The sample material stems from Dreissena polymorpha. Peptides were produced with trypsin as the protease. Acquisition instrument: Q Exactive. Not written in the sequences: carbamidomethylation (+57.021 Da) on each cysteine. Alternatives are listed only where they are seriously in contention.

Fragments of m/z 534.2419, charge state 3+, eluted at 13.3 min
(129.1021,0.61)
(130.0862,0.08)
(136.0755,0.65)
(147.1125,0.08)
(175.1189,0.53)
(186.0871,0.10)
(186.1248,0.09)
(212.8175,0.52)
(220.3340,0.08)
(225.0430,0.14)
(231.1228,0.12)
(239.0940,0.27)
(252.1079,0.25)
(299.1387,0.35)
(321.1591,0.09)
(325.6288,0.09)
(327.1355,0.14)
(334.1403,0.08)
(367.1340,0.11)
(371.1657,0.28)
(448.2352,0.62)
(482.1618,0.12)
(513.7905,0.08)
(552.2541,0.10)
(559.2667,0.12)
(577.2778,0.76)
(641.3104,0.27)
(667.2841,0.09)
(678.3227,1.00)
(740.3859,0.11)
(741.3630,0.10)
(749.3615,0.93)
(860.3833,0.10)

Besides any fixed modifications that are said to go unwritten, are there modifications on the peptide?
Negative.

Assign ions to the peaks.
- y1, 175.1189
- int. GQ, 186.0871
- b2, 186.1248
- int. HN, 252.1079
- b6-17^2, 325.6288
- b6^2, 334.1403
- int. HND, 367.1340
- y3, 448.2352
- int. HNDD, 482.1618
- b5, 552.2541
- y4-18, 559.2667
- y4, 577.2778
- b6, 667.2841
- y5, 678.3227
- y6, 749.3615
- y7-17, 860.3833

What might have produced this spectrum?
GKHNDDGQATECLR, very strong, 99%

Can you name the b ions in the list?
b2, b5 and b6.

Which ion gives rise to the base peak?
The peak at m/z 678.3227 comes from y5, that is, the last 5 residues (TECLR), charge 1+.